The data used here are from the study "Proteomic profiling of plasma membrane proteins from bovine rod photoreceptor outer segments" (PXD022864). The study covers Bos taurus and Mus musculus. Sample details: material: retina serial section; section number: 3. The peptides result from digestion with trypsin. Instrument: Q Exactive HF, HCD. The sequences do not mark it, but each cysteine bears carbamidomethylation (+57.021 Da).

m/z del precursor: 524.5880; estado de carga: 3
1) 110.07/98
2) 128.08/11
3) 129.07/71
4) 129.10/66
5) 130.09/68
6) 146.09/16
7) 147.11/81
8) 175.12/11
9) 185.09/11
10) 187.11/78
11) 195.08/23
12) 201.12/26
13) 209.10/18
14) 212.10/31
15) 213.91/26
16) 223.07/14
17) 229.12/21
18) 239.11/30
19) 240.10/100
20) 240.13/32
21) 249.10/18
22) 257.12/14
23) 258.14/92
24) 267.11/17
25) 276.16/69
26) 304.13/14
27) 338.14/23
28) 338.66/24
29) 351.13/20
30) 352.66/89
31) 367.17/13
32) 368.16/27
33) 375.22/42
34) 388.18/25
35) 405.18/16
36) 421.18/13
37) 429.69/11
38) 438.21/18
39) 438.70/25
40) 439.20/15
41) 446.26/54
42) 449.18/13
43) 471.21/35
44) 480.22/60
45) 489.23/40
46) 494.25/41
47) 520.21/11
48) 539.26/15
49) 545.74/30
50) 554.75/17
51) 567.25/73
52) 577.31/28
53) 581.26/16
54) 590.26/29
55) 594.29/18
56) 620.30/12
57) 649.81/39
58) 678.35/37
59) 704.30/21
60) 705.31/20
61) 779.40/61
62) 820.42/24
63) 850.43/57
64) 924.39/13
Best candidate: QQQAEHATTMAVEK
Match probability: 99%
Theoretical neutral mass: 1570.7410 Da
Error: +0.8 ppm
Intensity explained: 70%
Bonds covered: 11 of 13
Source protein: Rootletin (Crocc, Q8CJ40)
Organism: Mus musculus
Order taken from the database: A4-E5
Peak assignments: 147.11: y1 +K, 276.16: y2 +E, 375.22: y3 +V, 446.26: y4 +A, 577.31: y5 +M, 678.35: y6 +T, 779.40: y7 +T, 850.43: y8 +A, 494.25: y9++ +H, 594.29: y11++ +AE, 257.12: b2 +QQ, 129.10: y1-H2O, 130.09: y1-NH3, 258.14: y2-H2O, 649.81: y12-NH3++, 239.11: b2-H2O, 240.10: b2-NH3, 367.17: b3-H2O, 368.16: b3-NH3, 438.21: b4-H2O, 439.20: b4-NH3, 567.25: b5-H2O, 352.66: b6-H2O++, 388.18: b7-H2O++, 438.70: b8-H2O++, 489.23: b9-H2O++, 554.75: b10-H2O++, 590.26: b11-H2O++, 201.12: internal VE-CO, 209.10: internal HA, 229.12: internal VE, 249.10: internal EH-H2O, 267.11: internal EH, 304.13: internal TMA, 338.14: internal AEH, 405.18: internal ATTM, 110.07: imm H